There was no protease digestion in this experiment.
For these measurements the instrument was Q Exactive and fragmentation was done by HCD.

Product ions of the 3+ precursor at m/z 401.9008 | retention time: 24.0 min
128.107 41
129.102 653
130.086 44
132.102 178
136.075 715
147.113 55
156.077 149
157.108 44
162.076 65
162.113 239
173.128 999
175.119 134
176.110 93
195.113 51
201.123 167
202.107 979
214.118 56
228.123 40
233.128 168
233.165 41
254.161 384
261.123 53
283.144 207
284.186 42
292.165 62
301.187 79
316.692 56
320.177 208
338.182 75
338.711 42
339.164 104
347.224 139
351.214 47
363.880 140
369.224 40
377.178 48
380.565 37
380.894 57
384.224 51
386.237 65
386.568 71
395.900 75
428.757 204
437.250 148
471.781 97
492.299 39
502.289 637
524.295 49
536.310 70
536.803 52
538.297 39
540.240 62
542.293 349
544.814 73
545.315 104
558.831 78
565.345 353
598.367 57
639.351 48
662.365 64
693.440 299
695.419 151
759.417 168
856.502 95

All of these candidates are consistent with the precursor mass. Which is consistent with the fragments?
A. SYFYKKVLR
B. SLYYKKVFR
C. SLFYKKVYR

C
How many b and y ions match? 2 for A, 4 for B and 14 for C.

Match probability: 99%
What each peak is: imm Y at 136.075, y1-H2O at 157.108, a2 at 173.128, y1 at 175.119, b2 at 201.123, YK internal at 292.165, b5++ at 320.177, y2 at 338.182, y5-NH3++ at 338.711, y5++ at 347.224, b6++ at 384.224, prec-H2O+++ at 395.900, y6++ at 428.757, y3 at 437.250, y7++ at 502.289, y8++ at 558.831, y4 at 565.345, b5 at 639.351, y5 at 693.440, y6 at 856.502